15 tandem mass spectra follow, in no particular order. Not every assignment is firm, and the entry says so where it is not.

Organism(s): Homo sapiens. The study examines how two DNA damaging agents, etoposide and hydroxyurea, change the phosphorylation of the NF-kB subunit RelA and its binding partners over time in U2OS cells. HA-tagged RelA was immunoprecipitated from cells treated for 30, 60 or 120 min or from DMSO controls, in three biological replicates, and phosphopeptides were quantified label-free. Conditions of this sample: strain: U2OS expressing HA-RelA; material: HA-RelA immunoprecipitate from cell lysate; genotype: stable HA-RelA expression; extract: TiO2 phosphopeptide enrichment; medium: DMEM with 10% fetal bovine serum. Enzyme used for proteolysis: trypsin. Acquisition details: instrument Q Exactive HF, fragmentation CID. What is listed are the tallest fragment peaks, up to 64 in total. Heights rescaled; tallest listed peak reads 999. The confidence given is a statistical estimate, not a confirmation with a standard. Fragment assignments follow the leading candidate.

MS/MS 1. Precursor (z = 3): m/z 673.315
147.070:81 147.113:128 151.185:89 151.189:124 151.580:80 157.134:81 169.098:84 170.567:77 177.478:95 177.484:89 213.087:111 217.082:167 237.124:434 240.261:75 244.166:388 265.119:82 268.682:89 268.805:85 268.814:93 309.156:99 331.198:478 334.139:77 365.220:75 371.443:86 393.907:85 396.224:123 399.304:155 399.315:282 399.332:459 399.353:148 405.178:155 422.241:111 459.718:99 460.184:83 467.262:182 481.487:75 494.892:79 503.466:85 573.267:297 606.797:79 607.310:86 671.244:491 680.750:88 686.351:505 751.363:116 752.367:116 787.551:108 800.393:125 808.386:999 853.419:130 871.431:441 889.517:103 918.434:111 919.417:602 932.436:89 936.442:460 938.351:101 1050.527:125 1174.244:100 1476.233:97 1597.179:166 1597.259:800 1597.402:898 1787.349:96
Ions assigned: 147.11 is y1, 244.17 is y2, 331.20 is y3, 607.31 is y5, 751.36 is y7, 808.39 is y8, 936.44 is y9, 265.12 is b2, 671.24 is b6, 918.43 is y9-18, 919.42 is y9-17, 459.72 is y9-18^2, 334.14 is b3-98, 405.18 is b4-98, 573.27 is b6-98, 686.35 is b7-98, 800.39 is b8-98, 871.43 is b9-98, 237.12 is a2, 169.10 is int. AP, 217.08 is int. ES, 396.22 is int. PAIN, 467.26 is int. PAINA
Plausible peptides:
1. TYS[+79.9663]APAINAIQGGSFESPK (moderate)
2. T[+79.9663]YSAPAINAIQGGSFESPK (very weak)
The doubt is over which residue is modified.
Protein's organism: Homo sapiens

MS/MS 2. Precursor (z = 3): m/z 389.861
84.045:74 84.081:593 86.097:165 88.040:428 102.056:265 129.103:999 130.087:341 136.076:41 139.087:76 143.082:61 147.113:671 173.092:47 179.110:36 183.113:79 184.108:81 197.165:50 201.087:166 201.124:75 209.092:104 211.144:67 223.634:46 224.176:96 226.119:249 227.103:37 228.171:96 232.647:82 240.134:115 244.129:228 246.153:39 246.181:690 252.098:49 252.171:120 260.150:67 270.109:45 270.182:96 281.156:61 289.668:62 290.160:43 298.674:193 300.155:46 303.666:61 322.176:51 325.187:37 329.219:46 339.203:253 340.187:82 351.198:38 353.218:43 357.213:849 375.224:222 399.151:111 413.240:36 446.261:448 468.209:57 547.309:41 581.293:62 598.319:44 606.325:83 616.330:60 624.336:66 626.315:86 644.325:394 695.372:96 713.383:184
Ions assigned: 147.11 is y1, 246.18 is y2, 375.22 is y3, 446.26 is y4, 223.63 is y4^2, 547.31 is y5, 244.13 is b2, 357.21 is b3, 179.11 is b3^2, 129.10 is y1-18, 130.09 is y1-17, 228.17 is y2-18, 616.33 is y6-98, 713.38 is y7-98, 226.12 is b2-18, 227.10 is b2-17, 339.20 is b3-18, 340.19 is b3-17, 624.34 is b6-98, 695.37 is b7-98, 88.04 is a1, 329.22 is a3, 173.09 is int. TA, 201.09 is int. AE, 211.14 is int. LP, 300.16 is int. AEV, 84.05 is Imm-E-18, 84.08 is Imm-K-17, 86.10 is Imm-L/I, 102.06 is Imm-E
Plausible peptides:
1. DKLPS[+79.9663]TAEVK (very strong)
Monoisotopic mass: 1166.5584 Da
Matched intensity: 74%
Bonds covered: 7 of 9
Protein's organism: Homo sapiens

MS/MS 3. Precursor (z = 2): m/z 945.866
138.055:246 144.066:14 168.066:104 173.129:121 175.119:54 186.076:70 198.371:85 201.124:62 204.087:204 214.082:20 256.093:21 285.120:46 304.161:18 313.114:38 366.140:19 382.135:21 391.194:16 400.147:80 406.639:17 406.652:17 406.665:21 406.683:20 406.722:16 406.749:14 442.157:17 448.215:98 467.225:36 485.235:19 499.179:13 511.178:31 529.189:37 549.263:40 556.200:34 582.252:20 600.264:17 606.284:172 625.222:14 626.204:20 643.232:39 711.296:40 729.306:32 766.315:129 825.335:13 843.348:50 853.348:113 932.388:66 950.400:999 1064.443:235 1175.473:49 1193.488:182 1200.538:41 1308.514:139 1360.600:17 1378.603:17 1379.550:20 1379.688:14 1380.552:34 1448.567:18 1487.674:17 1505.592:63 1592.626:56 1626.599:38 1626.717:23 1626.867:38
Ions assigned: 175.12 is y1, 304.16 is y2, 391.19 is y3, 448.22 is y4, 549.26 is y5, 606.28 is y6, 766.32 is y7, 853.35 is y8, 950.40 is y9, 1064.44 is y10, 1193.49 is y11, 1308.51 is y12, 1379.55 is y13, 201.12 is b2, 932.39 is y9-18, 1175.47 is y11-18, 1448.57 is y14-98, 1505.59 is y15-98, 1592.63 is y16-98, 485.24 is b6-98, 600.26 is b7-98, 729.31 is b8-98, 843.35 is b9-98, 173.13 is a2
Plausible peptides:
1. SLSGS[+79.9663]ADENPSC[+57.0215]GTGSER (strong)
2. SLS[+79.9663]GSADENPSC[+57.0215]GTGSER (very weak)
The doubt is over which residue is modified.
Monoisotopic mass: 1889.7099 Da
Matched intensity: 63%
Bonds covered: 14 of 17
Protein's organism: Homo sapiens

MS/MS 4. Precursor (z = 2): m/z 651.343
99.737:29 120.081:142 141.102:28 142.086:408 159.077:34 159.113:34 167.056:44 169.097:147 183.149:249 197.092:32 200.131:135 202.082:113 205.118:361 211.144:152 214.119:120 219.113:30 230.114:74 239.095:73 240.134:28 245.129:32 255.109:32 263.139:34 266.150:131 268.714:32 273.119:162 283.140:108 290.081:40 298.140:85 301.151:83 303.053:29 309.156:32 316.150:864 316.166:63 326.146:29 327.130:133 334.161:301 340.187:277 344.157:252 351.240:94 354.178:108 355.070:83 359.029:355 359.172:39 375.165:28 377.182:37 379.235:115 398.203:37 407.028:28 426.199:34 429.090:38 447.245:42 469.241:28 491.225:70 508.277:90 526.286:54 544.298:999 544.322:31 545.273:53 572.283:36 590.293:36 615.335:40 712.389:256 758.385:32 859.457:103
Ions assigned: 712.39 is y5, 859.46 is y6, 590.29 is b5, 426.20 is b4-17, 572.28 is b5-18, 120.08 is Imm-F
Plausible peptides:
1. KAQDFHWLTR (weak)

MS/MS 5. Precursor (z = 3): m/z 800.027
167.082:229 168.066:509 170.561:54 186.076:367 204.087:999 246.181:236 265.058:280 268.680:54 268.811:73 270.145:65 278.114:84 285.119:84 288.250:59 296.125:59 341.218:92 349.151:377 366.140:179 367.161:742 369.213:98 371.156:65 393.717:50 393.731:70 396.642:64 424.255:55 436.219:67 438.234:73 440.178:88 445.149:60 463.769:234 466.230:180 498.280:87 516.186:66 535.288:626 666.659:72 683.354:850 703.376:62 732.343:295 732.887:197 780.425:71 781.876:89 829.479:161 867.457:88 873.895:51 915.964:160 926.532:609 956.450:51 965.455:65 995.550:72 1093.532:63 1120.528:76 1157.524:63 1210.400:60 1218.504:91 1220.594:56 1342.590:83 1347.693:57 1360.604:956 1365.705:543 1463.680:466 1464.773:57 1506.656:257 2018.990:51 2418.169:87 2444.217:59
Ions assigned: 246.18 is y2, 829.48 is y7, 926.53 is y8, 463.77 is y8^2, 1093.53 is y9, 1463.68 is y13, 732.34 is y13^2, 781.88 is y14^2, 995.55 is y9-98, 498.28 is y9-98^2, 1365.71 is y13-98, 683.35 is y13-98^2, 1464.77 is y14-98, 732.89 is y14-98^2, 867.46 is y17-98^2, 285.12 is b3-18, 270.15 is int. PTA, 369.21 is int. PTAV, 371.16 is int. PASD, 424.26 is int. PPTK
Plausible peptides:
1. SSQPS[+79.9663]PTAVPASDS[+79.9663]PPTKQEVK (moderate)
2. S[+79.9663]SQPSPTAVPASDS[+79.9663]PPTKQEVK (very weak)
3. SS[+79.9663]QPSPTAVPASDS[+79.9663]PPTKQEVK (very weak)
The doubt is over which residue is modified.
Protein's organism: Homo sapiens

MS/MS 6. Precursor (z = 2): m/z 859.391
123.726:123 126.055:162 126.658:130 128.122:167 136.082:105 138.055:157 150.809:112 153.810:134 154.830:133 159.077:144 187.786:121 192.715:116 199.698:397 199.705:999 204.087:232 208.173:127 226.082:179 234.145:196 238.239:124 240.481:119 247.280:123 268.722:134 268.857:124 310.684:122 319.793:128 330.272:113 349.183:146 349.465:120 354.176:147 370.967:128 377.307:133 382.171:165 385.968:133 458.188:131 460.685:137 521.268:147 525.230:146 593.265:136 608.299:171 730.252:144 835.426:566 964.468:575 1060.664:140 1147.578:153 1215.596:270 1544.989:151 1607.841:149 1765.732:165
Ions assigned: 349.18 is y3, 521.27 is y5, 608.30 is y6, 835.43 is y8, 964.47 is y9, 159.08 is b2
Plausible peptides:
1. ASIDS[+79.9663]SLENLSTASSR (moderate)
2. ASIDSS[+79.9663]LENLSTASSR (very weak)
The doubt is over which residue is modified.
Protein's organism: Homo sapiens

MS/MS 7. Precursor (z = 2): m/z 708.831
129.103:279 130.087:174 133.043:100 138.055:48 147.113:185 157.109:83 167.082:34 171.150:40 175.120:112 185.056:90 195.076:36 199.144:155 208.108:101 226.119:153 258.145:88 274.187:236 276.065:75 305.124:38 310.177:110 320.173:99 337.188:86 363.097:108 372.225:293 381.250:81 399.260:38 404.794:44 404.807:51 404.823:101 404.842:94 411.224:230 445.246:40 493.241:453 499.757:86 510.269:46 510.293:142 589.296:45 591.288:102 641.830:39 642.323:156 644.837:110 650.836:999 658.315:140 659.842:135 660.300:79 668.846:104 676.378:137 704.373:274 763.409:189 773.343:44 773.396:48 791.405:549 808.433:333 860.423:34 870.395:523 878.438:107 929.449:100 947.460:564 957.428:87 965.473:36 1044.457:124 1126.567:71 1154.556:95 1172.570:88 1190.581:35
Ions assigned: 147.11 is y1, 372.23 is y3, 320.17 is b2, 591.29 is b5, 704.37 is b6, 791.41 is b7, 878.44 is b8, 129.10 is y1-18, 130.09 is y1-17, 258.15 is y2-17, 773.40 is b7-18, 860.42 is b8-18, 947.46 is b9-98, 1172.57 is b11-98, 676.38 is a6, 763.41 is a7, 659.84 is parent-98^2
Plausible peptides:
1. RYPSSISSS[+79.9663]PQK (very strong)
Monoisotopic mass: 1415.6446 Da
Matched intensity: 35%
Bonds covered: 7 of 11
Protein's organism: Homo sapiens

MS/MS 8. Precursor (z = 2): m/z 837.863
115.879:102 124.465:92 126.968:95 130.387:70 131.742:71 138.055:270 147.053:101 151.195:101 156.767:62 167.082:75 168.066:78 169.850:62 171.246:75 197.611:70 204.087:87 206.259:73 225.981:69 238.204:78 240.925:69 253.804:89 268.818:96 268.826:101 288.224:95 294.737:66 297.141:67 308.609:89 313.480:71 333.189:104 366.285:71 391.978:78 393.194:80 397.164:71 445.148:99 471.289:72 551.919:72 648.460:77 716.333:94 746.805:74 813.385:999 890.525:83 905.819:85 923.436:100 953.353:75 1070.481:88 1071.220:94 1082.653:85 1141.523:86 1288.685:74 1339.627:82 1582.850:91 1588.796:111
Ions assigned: 333.19 is y3, 716.33 is y8, 813.39 is y9, 1070.48 is y11, 1141.52 is y12, 1339.63 is y14, 923.44 is y10-18
Plausible peptides:
1. APS[+79.9663]PTAEQPPGGGDSAR (strong)
Monoisotopic mass: 1673.7046 Da
Matched intensity: 29%
Bonds covered: 6 of 16
Protein's organism: Homo sapiens

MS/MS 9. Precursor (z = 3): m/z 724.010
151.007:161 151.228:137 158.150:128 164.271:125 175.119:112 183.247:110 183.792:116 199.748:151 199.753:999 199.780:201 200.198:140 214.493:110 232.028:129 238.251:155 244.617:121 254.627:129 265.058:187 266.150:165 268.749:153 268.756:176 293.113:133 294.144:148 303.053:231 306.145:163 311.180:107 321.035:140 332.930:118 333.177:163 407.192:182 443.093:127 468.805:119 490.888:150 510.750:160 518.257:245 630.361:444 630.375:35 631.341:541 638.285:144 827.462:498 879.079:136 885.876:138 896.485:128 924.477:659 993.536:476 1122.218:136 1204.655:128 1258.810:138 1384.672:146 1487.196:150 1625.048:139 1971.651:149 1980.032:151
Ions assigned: 333.18 is y3, 518.26 is y5, 631.34 is y6, 827.46 is y8, 306.15 is b3, 407.19 is b4, 896.49 is y9-98, 993.54 is y10-98
Plausible peptides:
1. SAFTPATATGSSPS[+79.9663]PVLGQGEK (strong)
Monoisotopic mass: 2168.9991 Da
Matched intensity: 23%
Bonds covered: 6 of 21
Protein's organism: Homo sapiens

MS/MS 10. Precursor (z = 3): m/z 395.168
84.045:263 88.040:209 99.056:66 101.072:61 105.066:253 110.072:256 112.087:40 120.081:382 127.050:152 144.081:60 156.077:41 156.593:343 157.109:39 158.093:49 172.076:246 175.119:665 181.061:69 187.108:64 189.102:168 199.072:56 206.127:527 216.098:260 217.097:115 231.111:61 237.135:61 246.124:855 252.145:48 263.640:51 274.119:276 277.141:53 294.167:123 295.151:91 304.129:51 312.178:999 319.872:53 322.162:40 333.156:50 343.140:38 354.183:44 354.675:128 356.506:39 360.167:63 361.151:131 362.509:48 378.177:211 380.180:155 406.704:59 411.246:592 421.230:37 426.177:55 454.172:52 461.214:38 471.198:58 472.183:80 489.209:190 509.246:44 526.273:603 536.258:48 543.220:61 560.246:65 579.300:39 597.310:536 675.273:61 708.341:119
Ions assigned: 175.12 is y1, 312.18 is y2, 156.59 is y2^2, 411.25 is y3, 206.13 is y3^2, 526.27 is y4, 263.64 is y4^2, 597.31 is y5, 406.70 is y7^2, 157.11 is y1-18, 158.09 is y1-17, 294.17 is y2-18, 295.15 is y2-17, 509.25 is y4-17, 579.30 is y5-18, 708.34 is y6-17, 354.18 is y6-18^2, 354.68 is y6-17^2, 127.05 is b2-98, 274.12 is b3-98, 361.15 is b4-98, 489.21 is b5-98, 560.25 is b6-98, 675.27 is b7-98, 362.51 is parent-98^3, 216.10 is int. SQ, 237.14 is int. VH, 84.05 is Imm-Q-17, 88.04 is Imm-D, 101.07 is Imm-Q, 110.07 is Imm-H, 112.09 is Imm-R-17, 120.08 is Imm-F
Plausible peptides:
1. GS[+79.9663]FSQADVHR (very strong)
Monoisotopic mass: 1182.4819 Da
Matched intensity: 70%
Bonds covered: 6 of 9
Protein's organism: Homo sapiens

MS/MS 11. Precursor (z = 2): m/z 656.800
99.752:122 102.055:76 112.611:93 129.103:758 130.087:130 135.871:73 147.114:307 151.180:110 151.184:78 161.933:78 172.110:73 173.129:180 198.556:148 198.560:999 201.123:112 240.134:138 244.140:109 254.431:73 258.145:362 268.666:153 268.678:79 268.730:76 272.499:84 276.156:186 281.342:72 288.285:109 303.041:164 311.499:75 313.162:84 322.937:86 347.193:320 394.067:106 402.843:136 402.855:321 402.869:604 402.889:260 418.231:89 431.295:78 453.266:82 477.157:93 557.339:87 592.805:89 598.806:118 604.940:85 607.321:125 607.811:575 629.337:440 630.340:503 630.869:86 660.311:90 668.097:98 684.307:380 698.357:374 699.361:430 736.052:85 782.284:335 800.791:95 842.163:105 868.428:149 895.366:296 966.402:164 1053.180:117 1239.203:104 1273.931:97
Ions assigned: 147.11 is y1, 276.16 is y2, 347.19 is y3, 418.23 is y4, 244.14 is b2, 782.28 is b7, 895.37 is b8, 966.40 is b9, 129.10 is y1-18, 130.09 is y1-17, 258.15 is y2-18, 313.16 is b3-98, 684.31 is b7-98, 868.43 is b9-98, 607.81 is parent-98^2, 102.06 is Imm-E
Plausible peptides:
1. RSS[+79.9663]QAGDIAAEK (strong)
2. RS[+79.9663]SQAGDIAAEK (very weak)
The doubt is over which residue is modified.
Monoisotopic mass: 1311.5820 Da
Matched intensity: 35%
Bonds covered: 6 of 11
Protein's organism: Homo sapiens

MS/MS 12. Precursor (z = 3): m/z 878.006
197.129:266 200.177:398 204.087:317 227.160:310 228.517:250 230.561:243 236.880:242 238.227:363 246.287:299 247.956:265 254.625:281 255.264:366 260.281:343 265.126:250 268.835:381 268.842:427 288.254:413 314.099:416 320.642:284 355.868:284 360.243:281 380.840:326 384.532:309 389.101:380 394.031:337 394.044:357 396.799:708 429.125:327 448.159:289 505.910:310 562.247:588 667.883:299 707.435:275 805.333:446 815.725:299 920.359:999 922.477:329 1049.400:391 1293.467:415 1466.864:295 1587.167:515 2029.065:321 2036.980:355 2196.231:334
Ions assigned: 562.25 is y4, 805.33 is y6, 920.36 is y7, 1049.40 is y8, 1293.47 is y10
Plausible peptides:
1. GDS[+79.9663]IEEILADSEDEEDNEEEER (weak)
2. GDSIEEILADS[+79.9663]EDEEDNEEEER (very weak)
The doubt is over which residue is modified.

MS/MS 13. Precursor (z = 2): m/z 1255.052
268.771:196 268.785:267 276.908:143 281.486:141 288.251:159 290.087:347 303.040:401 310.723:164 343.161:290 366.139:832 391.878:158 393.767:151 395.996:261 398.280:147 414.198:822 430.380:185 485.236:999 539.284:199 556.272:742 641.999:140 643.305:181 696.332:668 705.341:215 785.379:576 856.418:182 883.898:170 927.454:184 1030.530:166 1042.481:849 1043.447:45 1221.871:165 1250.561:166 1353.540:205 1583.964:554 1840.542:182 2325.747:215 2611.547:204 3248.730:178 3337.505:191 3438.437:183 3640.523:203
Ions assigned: 1042.48 is y12, 1353.54 is y15, 343.16 is b4, 414.20 is b5, 485.24 is b6, 556.27 is b7, 643.31 is b8, 785.38 is b10, 856.42 is b11, 927.45 is b12, 696.33 is b9-18
Plausible peptides:
1. [+42.0106]-AASAAAASAAAASAASGS[+79.9663]PGPGEGSAGGEK (moderate)
2. [+42.0106]-AASAAAASAAAASAAS[+79.9663]GSPGPGEGSAGGEK (very weak)
The doubt is over which residue is modified.
Protein's organism: Homo sapiens

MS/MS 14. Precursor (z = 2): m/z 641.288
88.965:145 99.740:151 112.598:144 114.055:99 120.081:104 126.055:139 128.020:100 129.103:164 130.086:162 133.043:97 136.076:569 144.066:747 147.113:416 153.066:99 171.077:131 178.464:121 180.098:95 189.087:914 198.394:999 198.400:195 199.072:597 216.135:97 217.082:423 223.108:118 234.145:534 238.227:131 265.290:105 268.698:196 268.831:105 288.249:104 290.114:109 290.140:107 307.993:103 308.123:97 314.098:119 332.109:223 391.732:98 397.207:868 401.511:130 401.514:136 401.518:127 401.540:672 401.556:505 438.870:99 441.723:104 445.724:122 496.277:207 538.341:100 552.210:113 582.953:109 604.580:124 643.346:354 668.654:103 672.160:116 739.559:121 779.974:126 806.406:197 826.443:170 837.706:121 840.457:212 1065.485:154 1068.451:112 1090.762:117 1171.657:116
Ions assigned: none made
Plausible peptides: unknown

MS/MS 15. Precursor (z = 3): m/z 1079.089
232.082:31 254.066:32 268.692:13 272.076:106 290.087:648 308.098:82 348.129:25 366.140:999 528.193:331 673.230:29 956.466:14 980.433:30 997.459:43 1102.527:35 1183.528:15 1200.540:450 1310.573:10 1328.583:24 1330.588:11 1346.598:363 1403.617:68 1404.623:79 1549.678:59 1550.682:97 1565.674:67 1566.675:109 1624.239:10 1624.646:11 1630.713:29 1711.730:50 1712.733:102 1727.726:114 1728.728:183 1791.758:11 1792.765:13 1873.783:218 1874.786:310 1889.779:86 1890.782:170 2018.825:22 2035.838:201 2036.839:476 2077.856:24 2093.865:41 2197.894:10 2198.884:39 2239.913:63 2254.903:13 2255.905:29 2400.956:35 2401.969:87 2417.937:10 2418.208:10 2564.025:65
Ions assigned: none made
Plausible peptides: unknown